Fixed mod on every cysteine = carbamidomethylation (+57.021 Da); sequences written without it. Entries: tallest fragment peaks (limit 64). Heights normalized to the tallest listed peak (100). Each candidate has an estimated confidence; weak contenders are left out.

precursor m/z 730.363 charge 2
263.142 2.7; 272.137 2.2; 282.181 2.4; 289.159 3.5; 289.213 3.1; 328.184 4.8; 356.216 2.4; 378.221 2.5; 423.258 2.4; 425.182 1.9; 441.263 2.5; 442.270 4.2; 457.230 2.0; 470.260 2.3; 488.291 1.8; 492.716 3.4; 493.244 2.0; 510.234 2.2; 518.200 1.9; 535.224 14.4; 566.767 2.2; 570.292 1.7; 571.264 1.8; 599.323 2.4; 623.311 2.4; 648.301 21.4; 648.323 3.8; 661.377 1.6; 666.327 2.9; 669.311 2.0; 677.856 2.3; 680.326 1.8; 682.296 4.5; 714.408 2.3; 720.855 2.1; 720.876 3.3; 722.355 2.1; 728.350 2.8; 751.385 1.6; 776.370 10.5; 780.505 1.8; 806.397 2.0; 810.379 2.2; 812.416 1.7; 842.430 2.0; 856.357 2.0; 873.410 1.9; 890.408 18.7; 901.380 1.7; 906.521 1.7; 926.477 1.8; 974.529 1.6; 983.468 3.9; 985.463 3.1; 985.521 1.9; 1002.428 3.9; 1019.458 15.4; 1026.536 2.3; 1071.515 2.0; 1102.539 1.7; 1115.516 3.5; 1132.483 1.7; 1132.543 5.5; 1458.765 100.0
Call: VDILENQLMDNR, probability 99%
Modifications: none; Elemental formula: C60H102N18O22S; Intensity explained: 33%; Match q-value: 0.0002; Observed mass: 1458.711 Da; Order not shown by the fragments: V1-D2, M9-D10, N11-R12
Fragment ions: y2 289.159 | y4 535.224 | y5 648.323 | y6 776.370 | y7 890.408 | y8 1019.458 | y8^2+ 510.234 | y9 1132.543 | y9^2+ 566.767 | y10^2+ 623.311 | b3 328.184 | b4 441.263 | b7 812.416 | y2-NH3 272.137 | y4-NH3 518.200 | y8-NH3 1002.428 | y9-NH3 1115.516 | b4-H2O 423.258 | int ILE 356.216 | int ILEN 470.260

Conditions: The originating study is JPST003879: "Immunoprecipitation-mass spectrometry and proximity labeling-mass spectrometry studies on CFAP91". The sample analysed here came from Mus musculus. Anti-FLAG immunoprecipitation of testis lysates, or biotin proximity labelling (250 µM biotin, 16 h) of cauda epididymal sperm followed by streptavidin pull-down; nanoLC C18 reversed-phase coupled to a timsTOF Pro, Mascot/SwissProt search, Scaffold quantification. Experimental condition: method: nanoLC-MS/MS, timsTOF Pro. Proteolysis was carried out with trypsin.